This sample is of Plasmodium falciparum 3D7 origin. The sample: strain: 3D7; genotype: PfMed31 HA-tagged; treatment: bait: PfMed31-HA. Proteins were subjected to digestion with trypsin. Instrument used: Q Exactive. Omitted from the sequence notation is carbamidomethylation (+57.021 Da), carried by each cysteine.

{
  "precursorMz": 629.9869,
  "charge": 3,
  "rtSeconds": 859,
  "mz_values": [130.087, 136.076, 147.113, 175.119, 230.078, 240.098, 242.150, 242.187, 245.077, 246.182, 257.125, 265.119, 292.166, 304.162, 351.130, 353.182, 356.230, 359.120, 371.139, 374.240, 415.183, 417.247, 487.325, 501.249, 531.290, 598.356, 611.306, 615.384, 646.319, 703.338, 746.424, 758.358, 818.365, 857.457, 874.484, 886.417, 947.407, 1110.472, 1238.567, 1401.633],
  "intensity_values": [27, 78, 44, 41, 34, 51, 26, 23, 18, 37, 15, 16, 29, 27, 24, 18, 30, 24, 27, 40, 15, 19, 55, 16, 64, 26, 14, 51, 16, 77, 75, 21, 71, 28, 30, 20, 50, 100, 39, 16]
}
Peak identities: 147.113 = y1; 246.182 = y2; 374.240 = y3; 487.325 = y4; 615.384 = y5; 746.424 = y6; 874.484 = y7; 242.187 = b2; 758.358 = b6; 886.417 = b7; 1401.633 = b11; 130.087 = y1-NH3; 356.230 = y3-H2O; 598.356 = y5-NH3; 857.457 = y7-NH3; 611.306 = b5-H2O; 501.249 = int(QMQI)
Proposed peptide: IKEEEEQQQMQIQVK, 0.99
Elemental formula: C79H134N22O29S
Explained intensity: 39%
Cleavages seen: 10 of 14
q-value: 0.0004
Neutral mass: 1886.939 Da
Residues whose order the peaks leave open: I1-K2